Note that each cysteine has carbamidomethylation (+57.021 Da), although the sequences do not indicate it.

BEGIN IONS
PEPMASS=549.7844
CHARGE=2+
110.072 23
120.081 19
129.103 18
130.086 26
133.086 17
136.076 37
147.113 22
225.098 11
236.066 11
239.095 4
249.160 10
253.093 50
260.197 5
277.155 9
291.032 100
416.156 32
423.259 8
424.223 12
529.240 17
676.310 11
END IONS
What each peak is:
y1	147.113
y2	260.197
y3	423.259
b2	253.093
b3	416.156
b4	529.240
b5	676.310
y1-H2O	129.103
y1-NH3	130.086
y4-NH3++	277.155
a2	225.098
int(YIF)	424.223
H immonium	110.072
F immonium	120.081
Y immonium	136.076
Suggested sequence: DHYIFYIK
Est. probability: 0.99
Alternatives: -
Precursor mass error: -0.3 ppm | Explained intensity: 68% | Backbone bonds with an ion: 6 of 7 | Precursor neutral mass: 1097.554 Da | Order not shown by the fragments: D1-H2

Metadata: Species: Rattus norvegicus. Conditions of this sample: method: nanoLC-MS/MS, data-dependent acquisition, label-free. Digest: trypsin.